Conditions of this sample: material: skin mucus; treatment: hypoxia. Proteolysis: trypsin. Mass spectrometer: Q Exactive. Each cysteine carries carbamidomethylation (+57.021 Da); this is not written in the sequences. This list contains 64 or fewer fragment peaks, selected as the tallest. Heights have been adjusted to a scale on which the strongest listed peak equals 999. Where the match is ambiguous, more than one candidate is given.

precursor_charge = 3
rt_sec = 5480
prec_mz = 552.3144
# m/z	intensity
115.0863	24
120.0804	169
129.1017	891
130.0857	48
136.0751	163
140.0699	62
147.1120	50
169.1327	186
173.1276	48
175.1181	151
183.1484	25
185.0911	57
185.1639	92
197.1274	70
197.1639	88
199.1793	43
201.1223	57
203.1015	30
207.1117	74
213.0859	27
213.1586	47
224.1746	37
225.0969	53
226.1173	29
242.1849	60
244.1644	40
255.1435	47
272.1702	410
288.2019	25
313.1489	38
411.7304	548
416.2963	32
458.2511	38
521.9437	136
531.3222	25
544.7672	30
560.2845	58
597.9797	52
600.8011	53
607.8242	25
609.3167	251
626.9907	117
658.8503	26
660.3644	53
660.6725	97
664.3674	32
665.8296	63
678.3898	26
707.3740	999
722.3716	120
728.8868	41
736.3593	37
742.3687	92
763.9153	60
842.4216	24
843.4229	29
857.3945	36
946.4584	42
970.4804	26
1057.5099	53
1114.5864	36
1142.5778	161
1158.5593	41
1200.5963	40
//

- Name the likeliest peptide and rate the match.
  1. KIPVPIRDFTSEPR, probability 99%

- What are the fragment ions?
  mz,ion
175.1181,y1
272.1702,y2
736.3593,y6
609.3167,y10++
658.8503,y11++
707.3740,y12++
763.9153,y13++
242.1849,b2
255.1435,y2-NH3
1200.5963,y10-NH3
600.8011,y10-NH3++
224.1746,b2-H2O
678.3898,int. PVPIRD
120.0804,imm F